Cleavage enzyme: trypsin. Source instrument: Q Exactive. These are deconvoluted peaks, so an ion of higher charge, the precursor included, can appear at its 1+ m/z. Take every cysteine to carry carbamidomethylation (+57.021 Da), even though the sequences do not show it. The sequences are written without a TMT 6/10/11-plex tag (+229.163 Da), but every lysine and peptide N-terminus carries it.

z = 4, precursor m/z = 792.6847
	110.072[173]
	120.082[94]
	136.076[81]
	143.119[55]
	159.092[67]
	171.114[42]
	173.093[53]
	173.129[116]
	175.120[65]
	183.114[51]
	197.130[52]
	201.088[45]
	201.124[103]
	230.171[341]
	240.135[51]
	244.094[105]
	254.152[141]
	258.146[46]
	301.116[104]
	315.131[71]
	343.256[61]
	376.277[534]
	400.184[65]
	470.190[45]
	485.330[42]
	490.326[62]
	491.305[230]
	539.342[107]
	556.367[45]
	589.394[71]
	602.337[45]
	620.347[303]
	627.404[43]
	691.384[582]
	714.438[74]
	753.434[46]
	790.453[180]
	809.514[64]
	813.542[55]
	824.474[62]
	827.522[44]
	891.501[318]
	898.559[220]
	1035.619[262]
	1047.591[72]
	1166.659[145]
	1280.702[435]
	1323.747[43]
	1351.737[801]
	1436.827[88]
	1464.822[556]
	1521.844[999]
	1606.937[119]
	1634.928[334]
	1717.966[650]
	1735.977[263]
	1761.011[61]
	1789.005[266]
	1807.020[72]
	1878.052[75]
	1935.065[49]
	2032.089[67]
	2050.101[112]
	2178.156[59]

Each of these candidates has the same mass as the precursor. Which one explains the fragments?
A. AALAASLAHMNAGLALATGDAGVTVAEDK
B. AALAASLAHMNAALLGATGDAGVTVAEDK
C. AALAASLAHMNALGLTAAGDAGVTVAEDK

C; AALAASLAHMNALGLTAAGDAGVTVAEDK. Count of matched b and y ions: 22 for A, 21 for B and 26 for C.

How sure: near certain
Peaks accounted for: 376.277 y1+ | 491.305 y2+ | 620.347 y3+ | 691.384 y4+ | 790.453 y5+ | 891.501 y6+ | 1047.591 y8+ | 485.330 b3+ | 556.367 b4+ | 627.404 b5+ | 714.438 b6+ | 827.522 b7+ | 898.559 b8+ | 1035.619 b9+ | 1166.659 b10+ | 1280.702 b11+ | 1351.737 b12+ | 1464.822 b13+ | 1521.844 b14+ | 1634.928 b15+ | 1735.977 b16+ | 1807.020 b17+ | 1878.052 b18+ | 1935.065 b19+ | 2050.101 b20+ | 2178.156 b22+ | 602.337 y3-H2O+ | 809.514 b7-H2O+ | 1717.966 b16-H2O+ | 1789.005 b17-H2O+ | 2032.089 b20-H2O+ | 1323.747 a12+ | 1436.827 a13+ | 1606.937 a15+ | 143.119 int. LG-CO | 171.114 int. LG | 173.093 int. TA | 173.129 int. SL-CO | 183.114 int. SL-H2O | 201.088 int. AE | 201.124 int. SL | 240.135 int. GVT-H2O | 244.094 int. AGD | 258.146 int. GVT | 301.116 int. GDAG | 315.131 int. AAGD | 110.072 immonium H | 230.171 cleaved tag